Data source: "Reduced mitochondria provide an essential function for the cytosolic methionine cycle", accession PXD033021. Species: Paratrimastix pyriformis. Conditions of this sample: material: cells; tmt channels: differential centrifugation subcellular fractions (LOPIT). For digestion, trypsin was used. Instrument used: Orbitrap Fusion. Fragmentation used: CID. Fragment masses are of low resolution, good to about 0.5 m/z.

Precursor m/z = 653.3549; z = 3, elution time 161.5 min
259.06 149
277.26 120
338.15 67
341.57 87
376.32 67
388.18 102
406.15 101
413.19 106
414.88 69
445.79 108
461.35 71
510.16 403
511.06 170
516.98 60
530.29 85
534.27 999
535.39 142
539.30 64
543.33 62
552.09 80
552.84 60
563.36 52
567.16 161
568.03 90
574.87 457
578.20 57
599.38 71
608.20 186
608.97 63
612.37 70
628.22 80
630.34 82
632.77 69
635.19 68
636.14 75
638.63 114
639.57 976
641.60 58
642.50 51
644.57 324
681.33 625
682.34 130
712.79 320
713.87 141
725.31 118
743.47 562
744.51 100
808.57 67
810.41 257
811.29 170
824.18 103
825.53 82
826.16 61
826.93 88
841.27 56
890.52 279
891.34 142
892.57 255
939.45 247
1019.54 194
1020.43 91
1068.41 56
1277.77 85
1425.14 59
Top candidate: (tmt)-TVLSIFEEEFPVYR
Reliability: 99%
Calculated mass: 1957.0400 Da
Precursor error: +1.5 ppm
Matched intensity: 68%
Bond coverage: 10 of 13
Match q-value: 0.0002
Protein's organism: Paratrimastix pyriformis
Precursor neutral mass: 1957.043 Da
Fragment assignments:
m/z 338.15: y2
m/z 445.79: b6(2+)
m/z 461.35: y7-H2O(2+)
m/z 510.16: b7(2+)
m/z 534.27: y4
m/z 535.39: y4 isotope
m/z 543.33: b3
m/z 574.87: b8(2+)
m/z 599.38: y9-H2O(2+)
m/z 608.20: y9(2+)
m/z 612.37: b4-H2O
m/z 630.34: b4
m/z 639.57: b9(2+)
m/z 681.33: y5
m/z 682.34: y5 isotope
m/z 712.79: b10(2+)
m/z 743.47: b5
m/z 744.51: b5 isotope
m/z 810.41: y6
m/z 811.29: y6 isotope
m/z 890.52: b6
m/z 891.34: b6 isotope
m/z 892.57: b13(2+)
m/z 939.45: y7
m/z 1019.54: b7
m/z 1020.43: b7 isotope
m/z 1068.41: y8
m/z 1277.77: b9